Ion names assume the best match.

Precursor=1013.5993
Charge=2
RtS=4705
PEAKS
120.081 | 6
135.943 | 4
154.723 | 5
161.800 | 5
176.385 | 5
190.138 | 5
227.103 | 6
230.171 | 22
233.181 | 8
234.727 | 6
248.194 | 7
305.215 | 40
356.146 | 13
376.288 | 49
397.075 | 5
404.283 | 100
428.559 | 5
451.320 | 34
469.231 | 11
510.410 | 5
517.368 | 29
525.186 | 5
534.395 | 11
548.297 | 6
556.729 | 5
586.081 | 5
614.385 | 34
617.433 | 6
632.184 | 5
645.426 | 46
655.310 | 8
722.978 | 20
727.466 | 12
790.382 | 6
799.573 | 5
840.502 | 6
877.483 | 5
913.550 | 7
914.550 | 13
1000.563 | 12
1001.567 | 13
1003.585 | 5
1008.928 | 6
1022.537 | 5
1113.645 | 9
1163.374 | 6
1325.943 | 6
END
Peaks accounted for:
* 227.103 = int. PE
* 305.215 = cleaved tag
* 356.146 = int. PEE
* 376.288 = a1
* 404.283 = b1
* 451.320 = y1
* 469.231 = int. PEEI
* 517.368 = b2
* 614.385 = y2
* 617.433 = a3
* 645.426 = b3
* 655.310 = int. PEEIW
* 727.466 = y3
* 913.550 = y4
* 1000.563 = b6
* 1001.567 = b6 iso1
* 1113.645 = b7
What it could be:
1. [TMTpro]-VIQPEEIWLYK[TMTpro], 99%
PTMs: a TMTpro tag on the N-terminus and a TMTpro tag on K11
Molecular formula: C85[13C]14H154N16[15N]4O24
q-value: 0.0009
Protein: Phospholipid phosphatase 4 (Plpp4, A0ABK0KWX4)
Order taken from the database: P4-E6

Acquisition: Organism of origin: Rattus norvegicus. Conditions of this sample: material: whole brain. Digestion of the proteins employed trypsin. Instrument: Orbitrap Fusion; fragmentation: HCD.